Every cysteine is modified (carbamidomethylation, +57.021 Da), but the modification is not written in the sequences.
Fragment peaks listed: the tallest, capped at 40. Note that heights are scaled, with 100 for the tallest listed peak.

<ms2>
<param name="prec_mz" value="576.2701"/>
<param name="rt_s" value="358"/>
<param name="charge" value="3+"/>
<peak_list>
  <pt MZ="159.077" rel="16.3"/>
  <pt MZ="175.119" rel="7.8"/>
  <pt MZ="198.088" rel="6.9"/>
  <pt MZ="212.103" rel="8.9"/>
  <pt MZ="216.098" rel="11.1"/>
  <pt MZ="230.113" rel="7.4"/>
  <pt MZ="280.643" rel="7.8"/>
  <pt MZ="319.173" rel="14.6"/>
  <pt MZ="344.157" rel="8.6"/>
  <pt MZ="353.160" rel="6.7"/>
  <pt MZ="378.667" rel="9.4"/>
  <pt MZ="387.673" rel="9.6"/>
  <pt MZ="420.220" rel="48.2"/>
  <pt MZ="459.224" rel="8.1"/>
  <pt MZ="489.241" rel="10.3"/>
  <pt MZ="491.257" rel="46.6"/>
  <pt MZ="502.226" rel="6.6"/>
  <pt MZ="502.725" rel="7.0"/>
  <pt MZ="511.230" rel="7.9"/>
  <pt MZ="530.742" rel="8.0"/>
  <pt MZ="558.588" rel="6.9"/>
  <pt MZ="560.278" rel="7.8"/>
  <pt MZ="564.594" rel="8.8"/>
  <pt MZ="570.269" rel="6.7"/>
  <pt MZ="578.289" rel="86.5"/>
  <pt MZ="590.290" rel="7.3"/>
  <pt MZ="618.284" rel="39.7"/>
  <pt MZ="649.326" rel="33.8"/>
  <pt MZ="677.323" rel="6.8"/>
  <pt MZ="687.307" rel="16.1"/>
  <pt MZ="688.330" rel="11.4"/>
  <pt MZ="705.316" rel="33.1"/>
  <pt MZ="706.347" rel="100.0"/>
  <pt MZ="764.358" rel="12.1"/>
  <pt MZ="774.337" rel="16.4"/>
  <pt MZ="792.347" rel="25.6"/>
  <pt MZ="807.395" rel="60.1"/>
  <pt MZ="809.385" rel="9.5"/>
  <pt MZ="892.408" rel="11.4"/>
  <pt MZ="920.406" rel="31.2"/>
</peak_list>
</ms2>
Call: SRTGSESSQTGASATSGR, probability 0.99
Calculated monoisotopic mass: 1725.7878 Da; Backbone bonds with an ion: 12 of 17; Observed mass: 1725.788 Da; Order not shown by the fragments: S1-S5, S16-G17
Explained peaks:
706.347,y(8)+
578.289,y(6)+
807.395,y(9)+
420.220,y(4)+
491.257,y(5)+
618.284,b(6)+
649.326,y(7)+
705.316,b(7)+
920.406,b(9)+
792.347,b(8)+
774.337,b(8)-H2O+
159.077,internal TG
687.307,b(7)-H2O+
319.173,y(3)+
764.358,a(8)+
688.330,y(8)-H2O+
892.408,a(9)+
216.098,internal SQ
489.241,b(5)+
387.673,b(8)-H2O++
212.103,internal QT-H2O
344.157,b(7)-H2O++
459.224,y(10)-H2O++
511.230,b(10)++
280.643,y(6)-H2O++
175.119,y(1)+
560.278,y(6)-H2O+
230.113,internal QT
590.290,a(6)+
502.725,b(10)-H2O++ M+1
198.088,internal SQ-H2O
677.323,a(7)+
570.269,prec-H2O+++
353.160,b(7)++
502.226,b(10)-H2O++

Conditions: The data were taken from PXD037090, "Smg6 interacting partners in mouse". The sample was prepared from Mus musculus. Enzyme: trypsin. The fragmentation method was HCD, and the measurements were made on LTQ Orbitrap Elite.